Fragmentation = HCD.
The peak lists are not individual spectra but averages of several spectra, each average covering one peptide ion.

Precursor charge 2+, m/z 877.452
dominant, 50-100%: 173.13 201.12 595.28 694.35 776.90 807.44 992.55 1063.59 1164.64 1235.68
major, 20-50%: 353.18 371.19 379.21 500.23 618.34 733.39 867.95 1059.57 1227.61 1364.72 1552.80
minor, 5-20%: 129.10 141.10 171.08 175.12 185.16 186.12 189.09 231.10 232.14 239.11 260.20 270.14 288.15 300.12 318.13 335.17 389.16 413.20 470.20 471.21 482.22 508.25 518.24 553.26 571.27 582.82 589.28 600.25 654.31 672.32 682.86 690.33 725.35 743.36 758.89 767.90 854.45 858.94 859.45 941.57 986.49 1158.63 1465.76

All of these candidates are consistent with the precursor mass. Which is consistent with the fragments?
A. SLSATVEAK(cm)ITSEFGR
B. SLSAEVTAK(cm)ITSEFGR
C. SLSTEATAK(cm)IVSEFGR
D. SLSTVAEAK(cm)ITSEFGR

C. Number of matched b and y ions: 7 for A, 7 for B, 12 for C and 7 for D.

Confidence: 99%
Ion assignments: y1 175.12; y2 232.14; y3 379.21; y4 508.25; y5 595.28; y6 694.35; y7 807.44; b2 201.12; b3 288.15; b5 518.24; b6 589.28; b7 690.33; b3-H2O 270.14; b4-H2O 371.19; b5-H2O 500.23; b6-H2O 571.27; b7-H2O 672.32; b8-H2O 743.36; a2 173.13; int. STE-H2O 300.12; int. STE 318.13; int. STEA 389.16